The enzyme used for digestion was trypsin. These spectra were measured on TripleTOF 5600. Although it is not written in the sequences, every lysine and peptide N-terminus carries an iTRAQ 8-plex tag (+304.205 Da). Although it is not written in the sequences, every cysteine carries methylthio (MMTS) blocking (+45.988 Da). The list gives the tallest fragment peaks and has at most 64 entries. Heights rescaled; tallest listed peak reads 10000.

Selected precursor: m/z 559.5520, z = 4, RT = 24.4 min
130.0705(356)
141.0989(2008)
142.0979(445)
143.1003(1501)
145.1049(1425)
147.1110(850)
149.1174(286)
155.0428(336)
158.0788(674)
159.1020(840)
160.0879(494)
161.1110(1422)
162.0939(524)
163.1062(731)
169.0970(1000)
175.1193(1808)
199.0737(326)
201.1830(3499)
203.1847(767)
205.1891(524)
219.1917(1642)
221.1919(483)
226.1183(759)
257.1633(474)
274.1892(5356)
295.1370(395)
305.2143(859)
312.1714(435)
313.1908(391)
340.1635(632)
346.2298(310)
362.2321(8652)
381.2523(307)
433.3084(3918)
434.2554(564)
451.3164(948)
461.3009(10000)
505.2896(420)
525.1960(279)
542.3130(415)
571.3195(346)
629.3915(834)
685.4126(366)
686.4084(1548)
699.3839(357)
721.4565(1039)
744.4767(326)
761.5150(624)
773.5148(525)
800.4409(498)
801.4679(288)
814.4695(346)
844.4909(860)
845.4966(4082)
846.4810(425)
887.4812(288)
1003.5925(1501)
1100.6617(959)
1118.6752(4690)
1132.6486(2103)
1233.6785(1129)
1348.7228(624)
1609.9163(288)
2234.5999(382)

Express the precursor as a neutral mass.
M = (m/z − 1.00728) × 4 = 2234.179 Da.

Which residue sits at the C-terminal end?
Lysine, symbol K.

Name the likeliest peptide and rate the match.
1. GVPAGNSDTEGGQPGRK [99%]

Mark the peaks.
{"169.0970": "int. PA", "226.1183": "int. QP", "305.2143": "whole tag", "362.2321": "b1", "381.2523": "y4^2+", "433.3084": "a2", "451.3164": "y1", "461.3009": "b2", "629.3915": "b4", "686.4084": "b5", "744.4767": "y4-NH3", "800.4409": "b6", "887.4812": "b7", "1003.5925": "y7", "1132.6486": "y8", "1233.6785": "y9", "1348.7228": "y10"}